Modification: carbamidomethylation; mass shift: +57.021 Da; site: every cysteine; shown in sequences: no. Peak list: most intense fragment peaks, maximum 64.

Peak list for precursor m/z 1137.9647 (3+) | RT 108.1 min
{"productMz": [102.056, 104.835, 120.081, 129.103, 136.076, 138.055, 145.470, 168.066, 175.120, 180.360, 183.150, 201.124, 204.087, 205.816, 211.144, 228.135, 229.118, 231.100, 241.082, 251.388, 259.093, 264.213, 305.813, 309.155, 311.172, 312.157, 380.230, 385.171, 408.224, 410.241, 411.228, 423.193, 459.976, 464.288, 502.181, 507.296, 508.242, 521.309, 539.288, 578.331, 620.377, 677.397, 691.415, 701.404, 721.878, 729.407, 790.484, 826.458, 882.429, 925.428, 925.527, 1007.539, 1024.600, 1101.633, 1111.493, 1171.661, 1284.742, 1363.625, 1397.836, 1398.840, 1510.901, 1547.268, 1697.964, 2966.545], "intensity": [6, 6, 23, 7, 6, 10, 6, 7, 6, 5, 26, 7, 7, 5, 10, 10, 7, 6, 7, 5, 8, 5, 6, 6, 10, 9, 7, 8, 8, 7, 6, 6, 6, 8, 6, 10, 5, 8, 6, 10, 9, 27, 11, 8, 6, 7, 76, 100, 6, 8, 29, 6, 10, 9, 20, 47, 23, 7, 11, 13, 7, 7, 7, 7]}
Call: LPPNVVAVPDVVQAAEDADILIFVVPHQFIGK at M+1 0.85
Calculated mass: 3409.8650 Da
Explained intensity: 66%
Backbone bonds with an ion: 14 of 31
Taxon: Homo sapiens
Observed mass: 3410.872 Da (M+1 peak)
Order taken from the database: L1-P2, P3-V5, P9-V11, V12-I20, H27-Q28, F29-K32
Peak annotations:
immonium E	102.056
immonium F	120.081
y1-H2O	129.103
a2	183.150
internal DI-CO	201.124
b2	211.144
internal VQ	228.135
internal DI	229.118
internal PPN	309.155
internal PNV	311.172
internal VPD	312.157
internal PPNV	408.224
internal PNVV	410.241
y4	464.288
internal PPNVV	507.296
b5	521.309
internal PPNVVA	578.331
b6	620.377
b7	691.415
y6	729.407
b8	790.484
y7	826.458
y8	925.527
y9	1024.600
b11	1101.633
y10	1171.661
y11	1284.742
y12	1397.836
y12 iso1	1398.840

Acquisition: Sample: Homo sapiens. Experimental condition: material: kidney tissue; method: LC-MS/MS, Q Exactive HF. The digest was prepared with trypsin. The fragmentation method was HCD.